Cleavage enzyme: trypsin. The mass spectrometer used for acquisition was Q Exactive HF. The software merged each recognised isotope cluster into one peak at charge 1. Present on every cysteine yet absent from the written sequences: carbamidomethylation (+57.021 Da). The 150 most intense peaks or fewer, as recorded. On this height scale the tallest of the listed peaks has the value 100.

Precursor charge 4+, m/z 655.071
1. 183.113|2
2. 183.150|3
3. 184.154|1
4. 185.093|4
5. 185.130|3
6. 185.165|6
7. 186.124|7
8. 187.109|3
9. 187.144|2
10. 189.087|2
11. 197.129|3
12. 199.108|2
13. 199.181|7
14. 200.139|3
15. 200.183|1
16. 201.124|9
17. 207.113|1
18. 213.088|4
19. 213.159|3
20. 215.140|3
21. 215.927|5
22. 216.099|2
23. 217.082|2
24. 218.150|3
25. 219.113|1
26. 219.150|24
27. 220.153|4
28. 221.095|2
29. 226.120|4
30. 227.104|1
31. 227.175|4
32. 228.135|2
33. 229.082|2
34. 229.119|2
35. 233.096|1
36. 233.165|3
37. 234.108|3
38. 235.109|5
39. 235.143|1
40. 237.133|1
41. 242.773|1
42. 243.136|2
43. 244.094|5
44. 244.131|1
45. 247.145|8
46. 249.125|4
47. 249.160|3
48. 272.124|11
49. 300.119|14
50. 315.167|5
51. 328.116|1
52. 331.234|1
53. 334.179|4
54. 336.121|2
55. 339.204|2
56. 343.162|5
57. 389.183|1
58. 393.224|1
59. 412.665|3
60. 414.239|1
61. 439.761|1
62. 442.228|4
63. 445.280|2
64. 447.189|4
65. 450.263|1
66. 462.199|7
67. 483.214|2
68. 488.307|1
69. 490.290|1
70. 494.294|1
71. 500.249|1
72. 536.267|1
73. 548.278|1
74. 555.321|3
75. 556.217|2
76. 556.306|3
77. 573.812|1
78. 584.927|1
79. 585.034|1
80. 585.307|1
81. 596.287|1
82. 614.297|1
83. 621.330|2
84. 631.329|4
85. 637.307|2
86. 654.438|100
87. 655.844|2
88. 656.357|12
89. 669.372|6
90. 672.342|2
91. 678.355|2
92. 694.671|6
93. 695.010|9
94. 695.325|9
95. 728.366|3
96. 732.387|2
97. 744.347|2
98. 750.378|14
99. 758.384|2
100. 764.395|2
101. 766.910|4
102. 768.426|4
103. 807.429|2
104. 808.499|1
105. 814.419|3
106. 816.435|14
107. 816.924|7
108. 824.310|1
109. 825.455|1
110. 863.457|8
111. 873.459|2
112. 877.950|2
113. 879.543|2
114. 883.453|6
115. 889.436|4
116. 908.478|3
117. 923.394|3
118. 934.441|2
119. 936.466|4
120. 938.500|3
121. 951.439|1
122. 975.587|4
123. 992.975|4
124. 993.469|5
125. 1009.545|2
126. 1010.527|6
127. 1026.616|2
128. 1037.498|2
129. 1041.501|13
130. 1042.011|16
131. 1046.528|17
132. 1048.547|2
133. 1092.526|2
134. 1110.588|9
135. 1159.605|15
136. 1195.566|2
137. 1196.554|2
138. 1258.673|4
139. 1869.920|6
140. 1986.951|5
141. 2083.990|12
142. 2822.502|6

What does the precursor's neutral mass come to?
That works out to 2616.255 Da: (m/z − 1.00728) × 4.

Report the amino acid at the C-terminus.
Lysine, written K.

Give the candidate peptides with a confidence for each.
VFSTTPDDLDMHVIYDVSHNIAK
Assignment confidence: firm

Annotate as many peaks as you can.
m/z 218.150: y2
m/z 331.234: y3
m/z 445.280: y4
m/z 669.372: y6
m/z 768.426: y7
m/z 883.453: y8
m/z 442.228: y8++
m/z 1046.528: y9
m/z 1159.605: y10
m/z 1258.673: y11
m/z 877.950: y15++
m/z 1869.920: y16
m/z 992.975: y17++
m/z 1041.501: y18++
m/z 694.671: y18+++
m/z 728.366: y19+++
m/z 247.145: b2
m/z 334.179: b3
m/z 536.267: b5
m/z 200.139: y2-H2O
m/z 201.124: y2-NH3
m/z 621.330: y11-NH3++
m/z 219.150: a2
m/z 328.116: int. PDD
m/z 220.153: a2 M+1
m/z 695.010: y18+++ M+1
m/z 993.469: y17++ M+1
m/z 1042.011: y18++ M+1

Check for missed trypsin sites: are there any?
The peptide contains none.

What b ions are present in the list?
b2, b3 and b5.